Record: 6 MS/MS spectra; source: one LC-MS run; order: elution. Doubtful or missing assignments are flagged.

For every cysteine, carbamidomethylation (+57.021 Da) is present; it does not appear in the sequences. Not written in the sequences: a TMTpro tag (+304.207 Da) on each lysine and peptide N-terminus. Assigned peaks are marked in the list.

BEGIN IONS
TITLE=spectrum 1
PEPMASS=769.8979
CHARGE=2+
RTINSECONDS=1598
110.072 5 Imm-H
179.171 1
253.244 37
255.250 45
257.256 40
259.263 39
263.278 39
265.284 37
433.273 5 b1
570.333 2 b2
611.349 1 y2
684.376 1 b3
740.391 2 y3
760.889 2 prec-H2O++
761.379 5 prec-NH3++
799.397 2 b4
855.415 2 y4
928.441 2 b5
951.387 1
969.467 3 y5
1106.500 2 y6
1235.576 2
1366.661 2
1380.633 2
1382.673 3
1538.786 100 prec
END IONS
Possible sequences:
1) QHNDECK (0.90)
Order taken from the database: C6-K7

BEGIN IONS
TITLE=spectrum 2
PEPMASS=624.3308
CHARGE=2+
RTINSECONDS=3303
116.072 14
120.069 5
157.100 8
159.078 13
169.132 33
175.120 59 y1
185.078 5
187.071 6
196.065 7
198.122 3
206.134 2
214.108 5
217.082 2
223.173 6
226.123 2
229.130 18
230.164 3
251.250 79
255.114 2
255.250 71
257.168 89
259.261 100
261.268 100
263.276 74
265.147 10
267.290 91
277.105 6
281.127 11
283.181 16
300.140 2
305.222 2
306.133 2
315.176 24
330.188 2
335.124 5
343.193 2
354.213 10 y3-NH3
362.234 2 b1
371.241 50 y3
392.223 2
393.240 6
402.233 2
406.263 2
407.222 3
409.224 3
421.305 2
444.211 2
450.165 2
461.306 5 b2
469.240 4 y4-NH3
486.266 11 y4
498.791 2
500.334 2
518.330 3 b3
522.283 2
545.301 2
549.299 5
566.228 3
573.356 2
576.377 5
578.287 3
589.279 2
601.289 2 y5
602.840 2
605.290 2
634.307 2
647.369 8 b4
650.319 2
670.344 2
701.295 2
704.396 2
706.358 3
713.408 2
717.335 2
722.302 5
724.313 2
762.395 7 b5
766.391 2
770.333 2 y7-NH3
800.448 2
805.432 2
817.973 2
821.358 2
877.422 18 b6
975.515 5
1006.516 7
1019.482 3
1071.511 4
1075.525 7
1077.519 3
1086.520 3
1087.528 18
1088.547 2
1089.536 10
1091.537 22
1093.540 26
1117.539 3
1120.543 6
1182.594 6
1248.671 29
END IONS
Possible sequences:
1) GVGEDDPVR (0.90)
Order taken from the database: P7-V8

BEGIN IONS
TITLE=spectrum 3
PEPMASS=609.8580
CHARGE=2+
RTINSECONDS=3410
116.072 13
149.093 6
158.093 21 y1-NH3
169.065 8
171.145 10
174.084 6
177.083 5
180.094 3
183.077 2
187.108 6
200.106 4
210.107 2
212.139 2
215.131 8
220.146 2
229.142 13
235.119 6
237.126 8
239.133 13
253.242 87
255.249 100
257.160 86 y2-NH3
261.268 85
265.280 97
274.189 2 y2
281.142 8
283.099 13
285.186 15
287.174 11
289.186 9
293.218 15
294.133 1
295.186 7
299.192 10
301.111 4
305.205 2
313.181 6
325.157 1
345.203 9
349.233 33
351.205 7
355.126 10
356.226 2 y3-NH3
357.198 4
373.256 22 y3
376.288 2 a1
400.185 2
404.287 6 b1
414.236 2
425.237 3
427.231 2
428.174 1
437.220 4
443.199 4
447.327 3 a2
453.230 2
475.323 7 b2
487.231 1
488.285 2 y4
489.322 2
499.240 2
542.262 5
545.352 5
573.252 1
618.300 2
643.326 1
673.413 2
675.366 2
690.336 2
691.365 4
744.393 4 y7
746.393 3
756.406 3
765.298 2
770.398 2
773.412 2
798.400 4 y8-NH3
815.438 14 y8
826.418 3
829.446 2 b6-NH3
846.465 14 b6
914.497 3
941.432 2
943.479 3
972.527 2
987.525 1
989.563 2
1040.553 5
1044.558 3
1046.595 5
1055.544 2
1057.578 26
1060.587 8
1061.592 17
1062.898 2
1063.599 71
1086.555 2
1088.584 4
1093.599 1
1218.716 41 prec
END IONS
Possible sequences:
1) VAAQGDVVR (0.98)
Order taken from the database: A3-G5, V8-R9

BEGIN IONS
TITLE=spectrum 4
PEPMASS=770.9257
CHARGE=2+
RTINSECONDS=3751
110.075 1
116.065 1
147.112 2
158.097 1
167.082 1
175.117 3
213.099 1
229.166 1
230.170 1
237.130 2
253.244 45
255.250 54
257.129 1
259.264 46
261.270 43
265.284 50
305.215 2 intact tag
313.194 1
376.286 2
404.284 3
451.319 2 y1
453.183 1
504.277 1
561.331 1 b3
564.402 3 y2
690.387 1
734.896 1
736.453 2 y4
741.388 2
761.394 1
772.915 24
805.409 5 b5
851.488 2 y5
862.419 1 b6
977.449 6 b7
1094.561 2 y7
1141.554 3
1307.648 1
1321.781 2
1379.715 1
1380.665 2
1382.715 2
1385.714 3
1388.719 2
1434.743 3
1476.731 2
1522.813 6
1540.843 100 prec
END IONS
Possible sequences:
1) AANEDGDIK (0.90)
Order taken from the database: A1-A2

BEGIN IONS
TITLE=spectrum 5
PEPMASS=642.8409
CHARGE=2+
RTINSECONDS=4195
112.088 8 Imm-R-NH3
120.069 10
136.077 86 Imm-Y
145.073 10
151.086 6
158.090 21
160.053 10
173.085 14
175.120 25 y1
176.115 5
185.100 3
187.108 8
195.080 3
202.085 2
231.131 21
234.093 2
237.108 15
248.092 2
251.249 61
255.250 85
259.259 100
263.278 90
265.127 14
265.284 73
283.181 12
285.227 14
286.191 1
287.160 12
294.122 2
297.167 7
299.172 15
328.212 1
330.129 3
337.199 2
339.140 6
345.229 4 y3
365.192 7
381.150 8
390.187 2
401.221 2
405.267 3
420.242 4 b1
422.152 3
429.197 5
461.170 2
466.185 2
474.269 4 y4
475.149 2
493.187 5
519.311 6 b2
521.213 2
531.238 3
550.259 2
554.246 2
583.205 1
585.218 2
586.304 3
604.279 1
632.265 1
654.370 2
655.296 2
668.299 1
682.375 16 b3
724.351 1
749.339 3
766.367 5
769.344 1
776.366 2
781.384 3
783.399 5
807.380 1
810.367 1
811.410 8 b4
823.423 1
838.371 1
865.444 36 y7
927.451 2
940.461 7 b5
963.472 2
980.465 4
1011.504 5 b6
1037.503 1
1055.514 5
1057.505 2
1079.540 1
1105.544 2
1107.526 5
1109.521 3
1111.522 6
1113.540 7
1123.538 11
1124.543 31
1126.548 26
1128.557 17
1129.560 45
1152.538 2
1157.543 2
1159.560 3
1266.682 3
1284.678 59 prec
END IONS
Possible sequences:
1) DVYEEAVR (0.99)
Order taken from the database: none

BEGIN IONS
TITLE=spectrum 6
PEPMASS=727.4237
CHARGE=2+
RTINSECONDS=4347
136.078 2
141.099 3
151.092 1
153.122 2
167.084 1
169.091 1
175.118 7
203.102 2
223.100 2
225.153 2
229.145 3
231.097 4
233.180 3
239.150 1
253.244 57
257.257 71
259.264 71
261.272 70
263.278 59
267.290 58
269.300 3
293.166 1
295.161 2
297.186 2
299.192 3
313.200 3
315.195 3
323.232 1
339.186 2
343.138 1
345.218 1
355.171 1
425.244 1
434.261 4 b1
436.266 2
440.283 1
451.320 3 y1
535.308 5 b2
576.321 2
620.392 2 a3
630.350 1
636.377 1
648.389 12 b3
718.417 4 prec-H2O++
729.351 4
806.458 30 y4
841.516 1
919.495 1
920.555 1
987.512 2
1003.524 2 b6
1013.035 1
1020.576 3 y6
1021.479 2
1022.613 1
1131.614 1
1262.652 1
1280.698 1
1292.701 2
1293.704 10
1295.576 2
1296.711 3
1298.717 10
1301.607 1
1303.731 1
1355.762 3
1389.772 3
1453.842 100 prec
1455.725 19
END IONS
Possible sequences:
1) ETIPEEK (0.80)

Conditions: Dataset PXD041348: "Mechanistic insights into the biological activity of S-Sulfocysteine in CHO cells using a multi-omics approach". The sample was prepared from Cricetulus griseus. Conditions of this sample: run type: fraction series; strain: CHO-K1 GS; material: cells; extract: tryptic peptides, high pH reversed-phase fraction; fraction: fraction 1. Proteins were cut into peptides with trypsin. Instrument | timsTOF Pro.